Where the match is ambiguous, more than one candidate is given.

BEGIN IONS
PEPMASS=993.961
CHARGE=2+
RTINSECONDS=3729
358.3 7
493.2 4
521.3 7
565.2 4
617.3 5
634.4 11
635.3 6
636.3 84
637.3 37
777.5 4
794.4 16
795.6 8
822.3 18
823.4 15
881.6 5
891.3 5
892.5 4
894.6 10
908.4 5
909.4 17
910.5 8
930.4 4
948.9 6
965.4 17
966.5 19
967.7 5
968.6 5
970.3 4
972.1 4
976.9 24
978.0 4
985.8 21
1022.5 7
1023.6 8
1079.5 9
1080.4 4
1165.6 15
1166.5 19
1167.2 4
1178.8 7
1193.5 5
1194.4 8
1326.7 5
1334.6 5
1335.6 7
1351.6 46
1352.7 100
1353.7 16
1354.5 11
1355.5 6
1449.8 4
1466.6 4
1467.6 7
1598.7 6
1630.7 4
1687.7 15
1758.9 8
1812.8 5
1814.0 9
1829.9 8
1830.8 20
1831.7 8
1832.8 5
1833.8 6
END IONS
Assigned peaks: b4 at 636.3, y12 at 1351.6, b4 isotope at 637.3, precursor-NH3++ at 985.8, b6 at 822.3, y8 at 965.4, b7 at 909.4, y6 at 794.4, y10 at 1165.6, y5 at 634.4, b9 at 1079.5, b7 isotope at 910.5, b11-H2O at 1335.6, b3 at 521.3, b2 at 358.3, b8 at 1022.5, y5 isotope at 635.3, b10 at 1193.5, y7 at 908.4, y12-NH3 at 1334.6, b15 at 1812.8, y5-NH3 at 617.3, a3 at 493.2, b9 isotope at 1080.4, y13-NH3 at 1449.8, y13 at 1466.6
Possible sequences: {"(+229.16)-AGYDGESIGNC(+57.02)PFSQR": 0.99}
Modifications: a TMT 6/10/11-plex tag on the N-terminus and carbamidomethylation on C11
From protein: Chloride intracellular channel protein 6 (CLIC6, Q96NY7)
Protein's organism: Homo sapiens
Measured neutral mass: 1985.907 Da
Stretches of unproven order: A1-G2, G5-E6, P12-Q15

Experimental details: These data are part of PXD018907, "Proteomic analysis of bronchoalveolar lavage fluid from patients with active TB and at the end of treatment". Source organism: Homo sapiens. Proteins were digested with trypsin. Spectra were acquired by CID fragmentation; the instrument was Orbitrap Fusion Lumos. Fragments were measured at unit resolution, so match them within 0.5 m/z.